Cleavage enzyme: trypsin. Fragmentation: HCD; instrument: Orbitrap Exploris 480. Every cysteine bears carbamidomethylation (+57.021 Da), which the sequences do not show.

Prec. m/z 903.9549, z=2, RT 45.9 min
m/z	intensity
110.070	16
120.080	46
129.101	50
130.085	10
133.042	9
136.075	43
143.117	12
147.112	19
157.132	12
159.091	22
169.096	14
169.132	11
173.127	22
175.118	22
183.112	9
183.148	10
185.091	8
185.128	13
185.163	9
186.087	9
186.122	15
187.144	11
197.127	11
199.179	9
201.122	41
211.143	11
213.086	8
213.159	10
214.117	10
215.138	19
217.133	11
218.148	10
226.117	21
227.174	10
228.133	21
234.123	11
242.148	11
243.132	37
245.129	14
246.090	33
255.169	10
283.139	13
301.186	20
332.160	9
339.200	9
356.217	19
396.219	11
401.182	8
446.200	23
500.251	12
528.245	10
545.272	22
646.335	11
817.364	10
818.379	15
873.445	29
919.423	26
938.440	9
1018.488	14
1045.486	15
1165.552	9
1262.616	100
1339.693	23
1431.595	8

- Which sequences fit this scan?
  SLMNVPFVTGDAELDAK 99%

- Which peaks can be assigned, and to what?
  y1 at 147.112, y2 at 218.148, y6 at 646.335, y8 at 818.379, y9 at 919.423, y10 at 1018.488, y11 at 1165.552, y12 at 1262.616, b2 at 201.122, b3 at 332.160, b4 at 446.200, b5 at 545.272, y1-H2O at 129.101, y1-NH3 at 130.085, y8-NH3++ at 401.182, b2-H2O at 183.112, b5-NH3 at 528.245, a2 at 173.127, imm F at 120.080